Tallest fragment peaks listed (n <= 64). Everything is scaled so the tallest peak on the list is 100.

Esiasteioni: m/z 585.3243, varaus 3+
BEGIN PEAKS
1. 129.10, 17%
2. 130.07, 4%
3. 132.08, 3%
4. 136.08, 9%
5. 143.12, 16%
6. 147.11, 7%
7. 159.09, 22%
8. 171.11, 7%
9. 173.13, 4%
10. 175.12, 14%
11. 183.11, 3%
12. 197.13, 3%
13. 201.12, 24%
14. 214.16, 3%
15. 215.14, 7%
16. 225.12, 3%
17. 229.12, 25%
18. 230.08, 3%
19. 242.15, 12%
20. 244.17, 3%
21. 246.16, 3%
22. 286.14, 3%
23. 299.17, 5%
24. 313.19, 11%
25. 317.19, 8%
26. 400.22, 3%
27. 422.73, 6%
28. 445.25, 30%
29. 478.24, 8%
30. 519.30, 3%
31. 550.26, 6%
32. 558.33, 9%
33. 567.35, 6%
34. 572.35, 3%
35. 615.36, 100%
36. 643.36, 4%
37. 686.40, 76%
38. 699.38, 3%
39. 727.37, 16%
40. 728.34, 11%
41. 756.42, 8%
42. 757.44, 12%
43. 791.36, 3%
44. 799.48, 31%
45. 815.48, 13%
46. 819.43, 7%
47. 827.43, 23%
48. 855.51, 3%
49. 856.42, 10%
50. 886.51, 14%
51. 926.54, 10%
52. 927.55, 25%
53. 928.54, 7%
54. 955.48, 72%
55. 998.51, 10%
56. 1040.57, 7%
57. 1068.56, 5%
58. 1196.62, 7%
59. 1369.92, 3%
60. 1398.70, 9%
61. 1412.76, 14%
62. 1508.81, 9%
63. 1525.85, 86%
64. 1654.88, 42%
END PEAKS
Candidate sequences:
- VELDRDVQIAGIQAAR (confidence 99%)
Modified residues: none; Protein's organism: Sordaria macrospora
Assignments:
- y(1) +R, 175.12
- y(2) +A, 246.16
- y(3) +A, 317.19
- y(4) +Q, 445.25
- y(5) +I, 558.33
- y(6) +G, 615.36
- y(7) +A, 686.40
- y(8) +I, 799.48
- y(13), 1412.76
- y(14) +L, 1525.85
- y(15) +E, 1654.88
- b(2) +VE, 229.12
- b(7), 827.43
- b(8) +Q, 955.48
- b(8)^2+, 478.24
- b(9) +I, 1068.56
- b(11) +AG, 1196.62
- b(14) +IQA, 1508.81
- y(15)-NH3^2+, 819.43
- a(2), 201.12
- GI-CO internal, 143.12
- GI internal, 171.11
- QI-CO internal, 214.16
- QI internal, 242.15
- QIA internal, 313.19

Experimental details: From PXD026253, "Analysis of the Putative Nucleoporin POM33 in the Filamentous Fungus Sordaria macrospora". Taxonomy: Sordaria macrospora. The study asks which proteins interact with the putative nucleoporin POM33 in Sordaria macrospora, and whether it anchors the STRIPAK complex. TagRFP-T pulldowns from a POM33-TagRFP-T complemented deletion strain were compared with a free TagRFP-T control strain, with three biological replicates in two independent experiments, followed by label-free quantification. Experimental condition: material: mycelium; medium: biomalt maize medium (BMM), liquid; time: 3 days growth; extract: anti-TagRFP-T pulldown, in-gel tryptic digest. Peptides were produced with trypsin as the protease. The mass spectrometer was Q Exactive HF. The peak lists were processed by MaxQuant, which moves fragments of known charge to their 1+ m/z.